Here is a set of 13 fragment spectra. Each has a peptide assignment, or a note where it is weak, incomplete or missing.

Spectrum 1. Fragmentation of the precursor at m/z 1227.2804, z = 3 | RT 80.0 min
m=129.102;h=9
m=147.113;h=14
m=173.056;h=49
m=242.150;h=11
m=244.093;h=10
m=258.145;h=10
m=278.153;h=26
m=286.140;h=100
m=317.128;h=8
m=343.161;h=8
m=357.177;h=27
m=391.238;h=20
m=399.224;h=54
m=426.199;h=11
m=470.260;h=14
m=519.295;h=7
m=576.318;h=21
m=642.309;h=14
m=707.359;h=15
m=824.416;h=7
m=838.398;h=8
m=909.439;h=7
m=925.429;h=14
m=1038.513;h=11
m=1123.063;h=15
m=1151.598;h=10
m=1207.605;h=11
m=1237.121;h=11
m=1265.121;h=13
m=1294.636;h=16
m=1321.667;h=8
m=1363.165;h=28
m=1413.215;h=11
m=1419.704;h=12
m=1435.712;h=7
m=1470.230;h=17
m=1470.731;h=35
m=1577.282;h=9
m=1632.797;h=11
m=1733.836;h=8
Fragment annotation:
286.140,b2
399.224,b3
173.056,b1
1470.731,y27(2+) M+1
1363.165,y25(2+)
357.177,internal IQD
278.153,y2
576.318,y5
391.238,y3
1470.230,y27(2+)
1294.636,y24(2+)
1123.063,y21(2+)
707.359,y6
925.429,y8
147.113,y1
470.260,internal IIQD
642.309,b5
1265.121,b23(2+)
1419.704,y26(2+)
242.150,internal IQ
1207.605,b10
1038.513,y9
1237.121,y23(2+)
1413.215,b26-NH3(2+)
1632.797,y30-NH3(2+)
258.145,a2
1151.598,y10
244.093,internal QD
129.102,y1-H2O
1577.282,y29(2+)
1321.667,b24(2+)
838.398,y7
343.161,internal QDV
1733.836,y16
317.128,internal MGQ
519.295,y4
824.416,b7-H2O
1435.712,b12
Sequences that fit:
- [+43.0058]-EIIQDVTLHDLDVANARPQGGQDILSMMGQLMK | 0.99
Molecular formula: C155H259N45O52S3
Theoretical neutral mass: 3678.8168 Da
Precursor error: +0.7 ppm
Explained intensity: 97%
Protein's organism: Homo sapiens
Stretches of unproven order: L11-D12, V13-R17, P18-D23

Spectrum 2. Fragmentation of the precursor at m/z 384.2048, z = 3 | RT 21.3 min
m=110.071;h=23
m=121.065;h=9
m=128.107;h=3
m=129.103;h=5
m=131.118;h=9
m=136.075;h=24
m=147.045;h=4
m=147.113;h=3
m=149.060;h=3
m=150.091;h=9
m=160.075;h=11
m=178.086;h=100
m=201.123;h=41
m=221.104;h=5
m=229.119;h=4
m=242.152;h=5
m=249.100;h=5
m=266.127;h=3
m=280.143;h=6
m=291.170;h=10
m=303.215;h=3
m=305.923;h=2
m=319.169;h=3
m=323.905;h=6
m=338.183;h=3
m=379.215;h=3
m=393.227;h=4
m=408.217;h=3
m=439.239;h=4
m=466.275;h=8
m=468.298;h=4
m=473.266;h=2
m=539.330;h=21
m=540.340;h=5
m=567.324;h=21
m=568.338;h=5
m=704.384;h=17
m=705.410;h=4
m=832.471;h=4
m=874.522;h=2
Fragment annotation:
178.086,a1
136.075,Imm-Y
110.071,Imm-H
567.324,y4
704.384,y5
291.170,a2
466.275,y3
242.152,internal IQ
129.103,y1-H2O
147.113,y1
408.217,y6-NH3(2+)
319.169,b2
303.215,y2
266.127,internal QH
473.266,y7(2+)
Sequences that fit:
- [+42.0106]-YIQHTYRK | 0.99
Molecular formula: C53H79N15O14
Theoretical neutral mass: 1149.5931 Da
Precursor error: -0.5 ppm
Explained intensity: 57%
Protein's organism: Homo sapiens
Stretches of unproven order: none

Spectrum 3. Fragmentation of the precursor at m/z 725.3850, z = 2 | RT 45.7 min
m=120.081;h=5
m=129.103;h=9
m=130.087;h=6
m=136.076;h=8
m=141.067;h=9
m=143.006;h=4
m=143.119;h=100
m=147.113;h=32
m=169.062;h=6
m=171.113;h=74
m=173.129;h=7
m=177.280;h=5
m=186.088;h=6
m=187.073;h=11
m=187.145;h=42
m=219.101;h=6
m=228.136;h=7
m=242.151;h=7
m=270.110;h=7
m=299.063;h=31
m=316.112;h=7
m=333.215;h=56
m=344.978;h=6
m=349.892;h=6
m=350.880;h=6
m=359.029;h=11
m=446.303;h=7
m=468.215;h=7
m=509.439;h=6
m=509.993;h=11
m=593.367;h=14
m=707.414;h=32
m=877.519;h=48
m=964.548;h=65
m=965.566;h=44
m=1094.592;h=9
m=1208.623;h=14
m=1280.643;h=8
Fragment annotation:
143.119,a2
171.113,b2
964.548,y9
333.215,y3
877.519,y8
147.113,y1
707.414,y6
1208.623,y11
593.367,y5
187.073,internal AN[+0.9840]
129.103,y1-H2O
446.303,y4
242.151,b3
228.136,internal LN
468.215,b5-H2O
130.087,y1-NH3
120.081,Imm-F
Sequences that fit:
- AVAN[+0.9840]ESGLNFISVK | 0.99
Molecular formula: C64H104N16O22
Theoretical neutral mass: 1448.7511 Da
Precursor error: +3.0 ppm
Explained intensity: 67%
Protein's organism: Homo sapiens
Stretches of unproven order: A1-V2, N4-E5, G7-L8, S12-V13

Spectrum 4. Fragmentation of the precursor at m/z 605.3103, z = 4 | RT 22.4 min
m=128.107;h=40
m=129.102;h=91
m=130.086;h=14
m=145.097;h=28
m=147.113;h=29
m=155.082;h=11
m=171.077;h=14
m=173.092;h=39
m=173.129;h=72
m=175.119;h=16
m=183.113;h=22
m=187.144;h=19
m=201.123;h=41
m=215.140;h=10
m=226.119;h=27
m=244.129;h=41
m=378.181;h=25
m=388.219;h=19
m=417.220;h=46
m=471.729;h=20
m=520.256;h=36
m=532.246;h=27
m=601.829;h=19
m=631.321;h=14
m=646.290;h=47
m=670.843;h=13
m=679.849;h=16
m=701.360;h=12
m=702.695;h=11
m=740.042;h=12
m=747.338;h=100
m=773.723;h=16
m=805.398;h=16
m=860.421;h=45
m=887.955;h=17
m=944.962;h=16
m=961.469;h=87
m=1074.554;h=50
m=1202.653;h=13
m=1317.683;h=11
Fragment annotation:
747.338,y6
961.469,y8
173.129,a2
1074.554,y9
646.290,y5
417.220,y3
860.421,y7
201.123,b2
244.129,internal DK
173.092,internal TA
145.097,internal TA-CO
532.246,y4
183.113,b2-H2O
601.829,y10(2+)
187.144,internal IT-CO
887.955,y16(2+)
773.723,y21(3+)
175.119,y1
1202.653,y10
740.042,y20(3+)
1317.683,y11
155.082,internal TA-H2O
215.140,internal IT
Sequences that fit:
- VTAEDKGTGNKN[+0.9840]KITITNDQNR | 0.75
- VTAEDKGTGN[+0.9840]KNKITITNDQNR | 0.25
Same sequence; the site is what is uncertain.
Protein's organism: Homo sapiens

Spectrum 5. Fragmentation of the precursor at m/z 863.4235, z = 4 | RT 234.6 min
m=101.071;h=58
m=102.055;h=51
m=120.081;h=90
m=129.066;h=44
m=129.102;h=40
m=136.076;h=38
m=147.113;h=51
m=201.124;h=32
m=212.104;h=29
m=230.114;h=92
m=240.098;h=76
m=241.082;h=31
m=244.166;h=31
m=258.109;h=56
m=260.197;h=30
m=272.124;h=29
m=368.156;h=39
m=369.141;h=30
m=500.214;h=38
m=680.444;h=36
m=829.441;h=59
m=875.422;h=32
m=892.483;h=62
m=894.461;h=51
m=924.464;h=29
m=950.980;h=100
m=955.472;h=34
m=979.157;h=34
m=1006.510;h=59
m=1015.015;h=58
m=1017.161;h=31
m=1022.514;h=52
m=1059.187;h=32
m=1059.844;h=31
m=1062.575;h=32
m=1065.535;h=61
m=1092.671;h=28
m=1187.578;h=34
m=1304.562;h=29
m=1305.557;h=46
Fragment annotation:
950.980,y16(2+)
230.114,a2
240.098,b2-H2O
829.441,y14(2+)
1006.510,y17-NH3(2+)
1015.015,y17(2+)
101.071,Imm-Q
258.109,b2
102.055,a1
147.113,y1
1305.557,b11-NH3
129.102,y1-H2O
368.156,b3-H2O
979.157,y25(3+)
955.472,y24(3+)
241.082,b2-NH3
260.197,y2
369.141,b3-NH3
1304.562,b11-H2O
Sequences that fit:
- EQQEAIEHIDEVQNEIDRLNEQASEEILK at M+1 | 0.90
Molecular formula: C144H233N41O57
Theoretical neutral mass: 3448.6594 Da
Explained intensity: 54%
Protein's organism: Homo sapiens
Stretches of unproven order: E1-Q2, Q3-E4, I6-V12, N14-E15, I16-I27

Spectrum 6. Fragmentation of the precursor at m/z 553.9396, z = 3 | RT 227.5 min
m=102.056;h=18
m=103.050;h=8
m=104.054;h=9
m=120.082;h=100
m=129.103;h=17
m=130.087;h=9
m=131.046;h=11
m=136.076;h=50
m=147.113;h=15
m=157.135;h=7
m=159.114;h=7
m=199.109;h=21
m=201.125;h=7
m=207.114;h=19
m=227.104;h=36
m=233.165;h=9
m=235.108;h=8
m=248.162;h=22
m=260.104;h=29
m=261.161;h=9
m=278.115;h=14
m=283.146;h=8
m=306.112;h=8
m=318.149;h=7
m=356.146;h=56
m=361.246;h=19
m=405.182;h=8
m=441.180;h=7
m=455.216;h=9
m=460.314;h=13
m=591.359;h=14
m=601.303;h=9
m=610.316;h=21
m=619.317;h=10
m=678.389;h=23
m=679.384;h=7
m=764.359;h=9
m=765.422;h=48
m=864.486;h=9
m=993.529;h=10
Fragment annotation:
120.082,Imm-F
356.146,internal PEE
136.076,Imm-Y
765.422,y7
227.104,internal PE
260.104,b2-H2O
678.389,y6
248.162,y2
610.316,y11(2+)
199.109,internal PE-CO
361.246,y3
102.056,Imm-E
129.103,y1-H2O
147.113,y1
591.359,y5
278.115,b2
460.314,y4
131.046,b1
993.529,y9
864.486,y8
130.087,y1-NH3
104.054,Imm-M
455.216,internal PEEV
405.182,internal VSSM
103.050,a1
306.112,internal SSM
441.180,b3
318.149,internal SMV
Sequences that fit:
- [+43.0058]-SFYPEEVSSMVLTK | 0.99
Molecular formula: C74H114N16O25S
Theoretical neutral mass: 1658.7862 Da
Precursor error: +6.5 ppm
Explained intensity: 85%
Protein's organism: Homo sapiens
Stretches of unproven order: P4-E5

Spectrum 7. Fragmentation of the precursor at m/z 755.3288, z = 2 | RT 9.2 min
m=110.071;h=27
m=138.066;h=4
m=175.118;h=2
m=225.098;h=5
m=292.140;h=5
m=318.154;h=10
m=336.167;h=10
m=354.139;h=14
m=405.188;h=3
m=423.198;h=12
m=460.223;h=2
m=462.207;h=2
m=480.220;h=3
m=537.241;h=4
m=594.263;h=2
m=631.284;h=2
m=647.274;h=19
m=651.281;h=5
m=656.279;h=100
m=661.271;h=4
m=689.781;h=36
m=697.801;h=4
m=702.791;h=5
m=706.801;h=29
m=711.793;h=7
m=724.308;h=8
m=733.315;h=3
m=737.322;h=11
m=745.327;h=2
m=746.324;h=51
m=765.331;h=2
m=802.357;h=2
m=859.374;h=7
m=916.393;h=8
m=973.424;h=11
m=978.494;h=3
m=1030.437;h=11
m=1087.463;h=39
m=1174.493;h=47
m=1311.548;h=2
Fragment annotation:
656.279,y19(2+)
746.324,precursor-H2O(2+)
1174.493,y18
1087.463,y17
706.801,y20(2+)
110.071,Imm-H
647.274,y19-H2O(2+)
423.198,b4
1030.437,y16
973.424,y15
336.167,b3
318.154,b3-H2O
916.393,y14
859.374,y13
225.098,internal HS
651.281,b8
537.241,b6
697.801,y20-H2O(2+)
480.220,b5
405.188,b4-H2O
802.357,y12
1311.548,y19
745.327,y11
594.263,b7
462.207,b5-H2O
765.331,b10
631.284,y9
175.118,y1
460.223,y6
Sequences that fit:
- PTHSGGGGGGGGGGGGGGGGR | 0.99
Molecular formula: C56H88N26O24
Theoretical neutral mass: 1508.6465 Da
Precursor error: -2.3 ppm
Explained intensity: 81%
Protein's organism: Homo sapiens
Stretches of unproven order: none

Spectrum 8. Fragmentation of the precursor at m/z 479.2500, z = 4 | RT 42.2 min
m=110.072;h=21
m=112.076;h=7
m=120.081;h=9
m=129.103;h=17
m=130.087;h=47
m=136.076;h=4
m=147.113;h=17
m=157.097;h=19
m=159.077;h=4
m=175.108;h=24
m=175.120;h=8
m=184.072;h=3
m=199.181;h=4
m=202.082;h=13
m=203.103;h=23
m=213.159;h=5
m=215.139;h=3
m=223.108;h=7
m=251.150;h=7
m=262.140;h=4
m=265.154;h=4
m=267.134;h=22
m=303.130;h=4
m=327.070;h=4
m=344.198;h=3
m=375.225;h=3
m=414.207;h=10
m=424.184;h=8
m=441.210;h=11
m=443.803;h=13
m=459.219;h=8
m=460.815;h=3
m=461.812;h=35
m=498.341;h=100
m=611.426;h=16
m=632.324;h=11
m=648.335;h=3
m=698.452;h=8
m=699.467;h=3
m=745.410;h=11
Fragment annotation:
130.087,y1-NH3
175.108,a2
203.103,b2
110.072,Imm-H
147.113,y1
129.103,y1-H2O
745.410,y6
632.324,y5
136.076,Imm-Y
262.140,y2
303.130,internal TSN
375.225,y3
648.335,y10(2+)
Sequences that fit:
- TTSNTLHYIHIEQLDK at M+1 | 0.90
Molecular formula: C84H133N23O28
Theoretical neutral mass: 1911.9690 Da
Explained intensity: 36%
Protein's organism: Homo sapiens
Stretches of unproven order: S3-L6, H7-H10, E12-Q13

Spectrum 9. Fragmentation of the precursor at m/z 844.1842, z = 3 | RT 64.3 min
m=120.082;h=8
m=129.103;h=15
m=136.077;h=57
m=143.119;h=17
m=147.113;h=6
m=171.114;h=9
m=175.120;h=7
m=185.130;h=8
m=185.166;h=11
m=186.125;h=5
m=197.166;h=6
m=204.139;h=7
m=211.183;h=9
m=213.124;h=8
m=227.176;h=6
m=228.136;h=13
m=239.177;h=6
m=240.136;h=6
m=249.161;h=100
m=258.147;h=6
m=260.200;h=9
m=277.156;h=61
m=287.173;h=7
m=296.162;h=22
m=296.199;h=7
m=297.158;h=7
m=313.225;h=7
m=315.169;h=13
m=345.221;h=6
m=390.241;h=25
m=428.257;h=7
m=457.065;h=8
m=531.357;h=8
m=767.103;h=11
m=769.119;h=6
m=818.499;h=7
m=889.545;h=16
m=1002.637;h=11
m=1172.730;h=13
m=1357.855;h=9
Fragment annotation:
249.161,a2
277.156,b2
136.077,Imm-Y
390.241,b3
143.119,internal GI-CO
889.545,y9
129.103,y1-H2O
228.136,internal GIG
1172.730,y12
315.169,internal VTGG
1002.637,y10
171.114,internal GI
260.200,y2
1357.855,y14
185.130,internal IA
531.357,y5
818.499,y8
147.113,y1
240.136,internal VTG-H2O
258.147,internal VTG
227.176,internal IL
186.125,internal GK
Sequences that fit:
- YILVTGGVISGIGKGIIASSIGTILK | 0.90
Molecular formula: C117H204N28O33
Theoretical neutral mass: 2529.5146 Da
Precursor error: +6.4 ppm
Explained intensity: 74%
Protein's organism: Homo sapiens
Stretches of unproven order: Y1-I2, V4-I12, G13-K14, G15-I16, S19-I21, G22-I24

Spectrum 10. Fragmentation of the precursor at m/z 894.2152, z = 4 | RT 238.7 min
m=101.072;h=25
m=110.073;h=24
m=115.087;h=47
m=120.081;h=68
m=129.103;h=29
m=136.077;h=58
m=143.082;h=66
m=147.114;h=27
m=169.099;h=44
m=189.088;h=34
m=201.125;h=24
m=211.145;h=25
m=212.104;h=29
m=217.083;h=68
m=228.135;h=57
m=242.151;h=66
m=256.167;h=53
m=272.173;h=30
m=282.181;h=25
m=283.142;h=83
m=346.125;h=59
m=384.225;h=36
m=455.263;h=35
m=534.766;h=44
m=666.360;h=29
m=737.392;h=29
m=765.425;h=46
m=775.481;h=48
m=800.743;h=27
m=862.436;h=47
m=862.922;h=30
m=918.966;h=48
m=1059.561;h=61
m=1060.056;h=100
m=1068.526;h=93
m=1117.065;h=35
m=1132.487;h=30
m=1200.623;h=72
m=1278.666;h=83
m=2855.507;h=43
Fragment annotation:
1060.056,y20(2+) M+1
1068.526,y9
1278.666,y11
283.142,internal ANP
1200.623,y23(2+)
217.083,internal SE
120.081,Imm-F
143.082,b1
242.151,internal IQ
1059.561,y20(2+)
136.077,Imm-Y
228.135,internal NL
256.167,b2
918.966,y17(2+)
115.087,a1
862.436,y16(2+)
534.766,y9(2+)
169.099,internal PA
384.225,b3
455.263,b4
189.088,internal SE-CO
272.173,y2
666.360,b6-H2O
212.104,internal NP
737.392,b7-H2O
800.743,y23(3+)
211.145,internal PI
101.072,Imm-Q
282.181,internal PAI
201.125,internal LS
110.073,Imm-H
Sequences that fit:
- [+43.0058]-VIQAQTAFSANPANPAILSEASAPIPHDGNLYPR | 0.90
Molecular formula: C158H245N45O50
Theoretical neutral mass: 3572.8012 Da
Precursor error: +8.5 ppm
Explained intensity: 82%
Protein's organism: Homo sapiens
Stretches of unproven order: Q5-N11, P12-N14, P15-I17, S19-A23, P24-I25, P26-Y32, P33-R34

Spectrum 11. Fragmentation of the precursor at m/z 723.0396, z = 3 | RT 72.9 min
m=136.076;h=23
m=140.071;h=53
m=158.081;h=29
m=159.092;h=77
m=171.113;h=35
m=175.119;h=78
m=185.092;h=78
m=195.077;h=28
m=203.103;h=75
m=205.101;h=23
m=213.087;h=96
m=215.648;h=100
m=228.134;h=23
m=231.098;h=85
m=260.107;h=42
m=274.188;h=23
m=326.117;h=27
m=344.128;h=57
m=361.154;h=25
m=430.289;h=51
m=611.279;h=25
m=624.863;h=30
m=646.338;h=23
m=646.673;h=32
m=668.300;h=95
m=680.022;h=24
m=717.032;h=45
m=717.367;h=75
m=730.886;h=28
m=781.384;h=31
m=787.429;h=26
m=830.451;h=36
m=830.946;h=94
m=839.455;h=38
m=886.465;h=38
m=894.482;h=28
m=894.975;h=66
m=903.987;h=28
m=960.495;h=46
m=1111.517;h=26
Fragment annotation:
215.648,y3(2+)
213.087,b2-H2O
830.946,y14-NH3(2+)
231.098,b2
175.119,y1
203.103,a2
717.367,precursor-NH3(3+)
894.975,y15-NH3(2+)
344.128,b3-H2O
430.289,y3
960.495,y16-NH3(2+)
717.032,precursor-H2O(3+)
260.107,internal MQ
839.455,y14(2+)
830.451,y14-H2O(2+)
646.673,y16(3+) M+1
624.863,y10(2+)
894.482,y15-H2O(2+)
730.886,y12-NH3(2+)
787.429,y13-NH3(2+)
361.154,internal TMQ
680.022,y17(3+)
646.338,y16(3+)
274.188,y2
136.076,Imm-Y
228.134,internal LN
Sequences that fit:
- ETMQSLNDRLASYLDRVR | 0.90
Molecular formula: C90H151N29O31S
Theoretical neutral mass: 2166.0852 Da
Precursor error: +5.4 ppm
Explained intensity: 68%
Protein's organism: Homo sapiens
Stretches of unproven order: M3-Q4, S5-D8, R9-D15

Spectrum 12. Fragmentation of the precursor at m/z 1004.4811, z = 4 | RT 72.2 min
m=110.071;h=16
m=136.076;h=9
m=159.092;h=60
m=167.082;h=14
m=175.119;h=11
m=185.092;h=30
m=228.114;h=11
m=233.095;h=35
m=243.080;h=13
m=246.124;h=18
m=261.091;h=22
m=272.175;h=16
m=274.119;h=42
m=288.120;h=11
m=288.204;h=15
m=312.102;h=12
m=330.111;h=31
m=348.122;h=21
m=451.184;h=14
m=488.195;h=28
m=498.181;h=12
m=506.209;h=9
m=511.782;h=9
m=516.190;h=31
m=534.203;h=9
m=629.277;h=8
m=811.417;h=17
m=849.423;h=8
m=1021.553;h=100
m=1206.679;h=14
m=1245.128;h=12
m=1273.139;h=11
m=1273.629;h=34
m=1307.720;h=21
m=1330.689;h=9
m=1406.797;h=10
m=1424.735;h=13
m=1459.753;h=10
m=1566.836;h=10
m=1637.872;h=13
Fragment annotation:
1021.553,y10
159.092,Imm-W
274.119,internal SW
233.095,a2
330.111,b3-H2O
516.190,b4-H2O
261.091,b2
1307.720,y13
348.122,b3
246.124,internal SW-CO
811.417,y8
110.071,Imm-H
451.184,internal ADTY
1206.679,y12
1637.872,y16
243.080,b2-H2O
288.120,internal ADT
175.119,y1
1273.139,y24(2+)
1406.797,y14
1566.836,y15
506.209,a4
136.076,Imm-Y
534.203,b4
629.277,b5-H2O
Sequences that fit:
- EMSWIADTYASTIGHYDINAHAC[+57.0215]VTGKPISQGGIHGR at M+1 | 0.85
Molecular formula: C174H265N51O55S2
Theoretical neutral mass: 4012.8949 Da
Explained intensity: 71%
Stretches of unproven order: E1-M2, I5-I13, G14-H21, G26-K27, P28-I29, S30-G36

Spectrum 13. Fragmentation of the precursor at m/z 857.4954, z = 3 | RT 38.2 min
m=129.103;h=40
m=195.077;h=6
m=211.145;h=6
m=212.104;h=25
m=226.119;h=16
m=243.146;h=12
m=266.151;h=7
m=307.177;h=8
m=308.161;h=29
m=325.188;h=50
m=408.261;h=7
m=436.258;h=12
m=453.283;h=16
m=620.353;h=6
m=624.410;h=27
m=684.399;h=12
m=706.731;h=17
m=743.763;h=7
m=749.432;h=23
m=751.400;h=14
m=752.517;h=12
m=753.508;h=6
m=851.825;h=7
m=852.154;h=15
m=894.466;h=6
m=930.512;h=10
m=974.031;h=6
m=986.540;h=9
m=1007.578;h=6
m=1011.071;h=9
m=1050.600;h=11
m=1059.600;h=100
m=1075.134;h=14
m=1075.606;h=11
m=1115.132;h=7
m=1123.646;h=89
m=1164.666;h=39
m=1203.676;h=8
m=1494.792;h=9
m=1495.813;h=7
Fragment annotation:
1059.600,y20(2+)
325.188,internal NPL
129.103,y1-H2O
1164.666,y22(2+)
624.410,y6
453.283,b4
226.119,b2-NH3
436.258,b4-NH3
684.399,y12(2+)
243.146,b2
1050.600,y20-H2O(2+)
1011.071,y19(2+)
1203.676,b12
620.353,y11(2+)
974.031,b18(2+)
Sequences that fit:
- KNPLPPSVGVVDKKEETQPPVALK | 0.90
Molecular formula: C116H196N30O35
Theoretical neutral mass: 2569.4479 Da
Precursor error: +6.4 ppm
Explained intensity: 50%
Protein's organism: Homo sapiens
Stretches of unproven order: K1-N2, P3-L4, P6-D12, K14-Q18, P19-K24

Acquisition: Species sampled: Homo sapiens. The digest was prepared with trypsin. Fragmentation | HCD.